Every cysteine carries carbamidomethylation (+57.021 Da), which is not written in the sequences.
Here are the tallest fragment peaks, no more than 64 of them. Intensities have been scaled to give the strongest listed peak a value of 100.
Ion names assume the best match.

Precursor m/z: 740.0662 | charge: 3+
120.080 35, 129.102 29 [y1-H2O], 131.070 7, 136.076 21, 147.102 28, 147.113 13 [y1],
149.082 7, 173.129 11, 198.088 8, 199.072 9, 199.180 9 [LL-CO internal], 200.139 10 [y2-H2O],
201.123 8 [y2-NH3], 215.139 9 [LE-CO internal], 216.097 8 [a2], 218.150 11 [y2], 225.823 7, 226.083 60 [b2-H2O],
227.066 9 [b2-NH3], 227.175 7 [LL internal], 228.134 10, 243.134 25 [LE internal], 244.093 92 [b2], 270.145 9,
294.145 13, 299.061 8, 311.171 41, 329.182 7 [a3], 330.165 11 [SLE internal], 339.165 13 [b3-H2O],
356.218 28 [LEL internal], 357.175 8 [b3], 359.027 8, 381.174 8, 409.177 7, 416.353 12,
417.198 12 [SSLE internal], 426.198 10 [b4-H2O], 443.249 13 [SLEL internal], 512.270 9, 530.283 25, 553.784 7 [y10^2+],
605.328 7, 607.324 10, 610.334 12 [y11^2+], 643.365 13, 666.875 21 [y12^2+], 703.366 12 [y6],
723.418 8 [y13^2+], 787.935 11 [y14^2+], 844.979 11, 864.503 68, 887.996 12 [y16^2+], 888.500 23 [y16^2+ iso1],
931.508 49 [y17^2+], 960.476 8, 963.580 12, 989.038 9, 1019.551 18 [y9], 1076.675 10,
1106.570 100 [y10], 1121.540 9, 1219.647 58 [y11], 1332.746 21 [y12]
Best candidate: ENISSLELLISSTKEDLQAK 0.99
Modifications: none
Molecular formula: C95H164N24O36
Calculated mass: 2217.1740 Da
Error: +1.2 ppm
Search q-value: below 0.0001
Source protein: WIT1/2 N-terminal helical bundle domain-containing protein (LOC101256605, A0A3Q7I6K7)
Organism: Solanum lycopersicum
Neutral mass: 2217.177 Da
Probably co-isolated: LGGYTIPAGAQLLVPLQTIHR (3+), giving 228.134 [b3] | 605.328 [b6] | 864.503 [y7] | 963.580 [y8]

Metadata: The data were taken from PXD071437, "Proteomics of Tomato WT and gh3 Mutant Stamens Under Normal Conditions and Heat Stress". This one is from Solanum lycopersicum. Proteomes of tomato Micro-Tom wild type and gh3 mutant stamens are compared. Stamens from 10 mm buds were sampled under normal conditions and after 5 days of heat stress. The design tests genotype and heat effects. Sample conditions: strain: Micro-Tom; material: stamens from 10 mm floral buds. enzyme=trypsin. The mass spectrometer was Q Exactive.